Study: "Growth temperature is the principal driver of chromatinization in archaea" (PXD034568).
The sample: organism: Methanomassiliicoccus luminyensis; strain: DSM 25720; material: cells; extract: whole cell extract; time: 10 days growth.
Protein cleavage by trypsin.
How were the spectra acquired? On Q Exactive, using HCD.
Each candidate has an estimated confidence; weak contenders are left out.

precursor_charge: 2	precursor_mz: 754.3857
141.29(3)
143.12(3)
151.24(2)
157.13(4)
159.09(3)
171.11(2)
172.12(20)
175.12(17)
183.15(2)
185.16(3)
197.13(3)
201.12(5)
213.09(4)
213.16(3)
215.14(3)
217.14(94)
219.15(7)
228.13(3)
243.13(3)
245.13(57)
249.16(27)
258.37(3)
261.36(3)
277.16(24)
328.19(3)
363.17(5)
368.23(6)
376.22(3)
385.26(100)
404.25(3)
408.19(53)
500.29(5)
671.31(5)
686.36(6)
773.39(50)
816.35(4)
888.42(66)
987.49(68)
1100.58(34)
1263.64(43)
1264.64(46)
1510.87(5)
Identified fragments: imm W at 159.09; y1 at 175.12; internal-LV-28 at 185.16; internal-DP at 213.09; internal-LV at 213.16; a2 at 217.14; b2 at 245.13; internal-IY-28 at 249.16; internal-IY at 277.16; internal-LVD at 328.19; y3-17 at 368.23; internal-YLV at 376.22; y3 at 385.26; b3 at 408.19; y5 at 686.36; y6 at 773.39; y7 at 888.42; y8 at 987.49; y9 at 1100.58; y10 at 1263.64; y10 iso1 at 1264.64
Match: MIYLVDSWDPLR
Reliability: high
Other possibilities: none close
Modifications: none | Formula: C70H106N16O19S | Calculated mass: 1506.7541 Da | Precursor mass error: +1.8 ppm | Matched intensity: 88% | Neutral mass: 1506.757 Da